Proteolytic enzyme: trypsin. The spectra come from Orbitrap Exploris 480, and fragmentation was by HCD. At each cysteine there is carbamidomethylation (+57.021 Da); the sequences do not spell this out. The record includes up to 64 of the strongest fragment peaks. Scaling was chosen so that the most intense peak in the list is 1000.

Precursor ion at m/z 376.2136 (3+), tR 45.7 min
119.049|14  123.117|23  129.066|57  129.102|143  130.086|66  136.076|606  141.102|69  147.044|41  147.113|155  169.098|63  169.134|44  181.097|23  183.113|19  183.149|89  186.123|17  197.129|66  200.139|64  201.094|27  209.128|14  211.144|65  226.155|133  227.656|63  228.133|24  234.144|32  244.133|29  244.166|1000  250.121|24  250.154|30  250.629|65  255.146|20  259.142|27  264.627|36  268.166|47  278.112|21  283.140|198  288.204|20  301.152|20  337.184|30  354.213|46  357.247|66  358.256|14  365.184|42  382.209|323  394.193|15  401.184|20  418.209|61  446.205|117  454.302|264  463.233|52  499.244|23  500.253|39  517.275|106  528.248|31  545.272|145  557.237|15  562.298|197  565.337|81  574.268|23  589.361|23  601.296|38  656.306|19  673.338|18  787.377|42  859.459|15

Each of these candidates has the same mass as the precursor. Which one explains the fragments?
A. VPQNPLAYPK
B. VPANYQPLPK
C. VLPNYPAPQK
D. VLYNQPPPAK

Answer B: VPANYQPLPK. b and y ions matched in the spectrum: 3 for A, 9 for B, 1 for C and 1 for D.

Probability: 99%
Peak annotations: 244.166 = y2 | 136.076 = imm. Y | 382.209 = b4 | 454.302 = y4 | 283.140 = internal-PAN | 147.113 = y1 | 545.272 = b5 | 129.102 = y1-H2O | 226.155 = y2-H2O | 446.205 = internal-PANY | 517.275 = a5 | 183.149 = internal-PL-CO | 565.337 = y5-NH3 | 141.102 = internal-PA-CO | 197.129 = b2 | 357.247 = y3 | 130.086 = y1-NH3 | 211.144 = internal-PL | 169.098 = internal-PA | 227.656 = y4^2+ | 268.166 = b3 | 354.213 = a4 | 169.134 = a2 | 365.184 = b4-NH3 | 528.248 = b5-NH3 | 250.154 = b3-H2O | 250.121 = internal-NY-CO | 278.112 = internal-NY | 656.306 = b6-NH3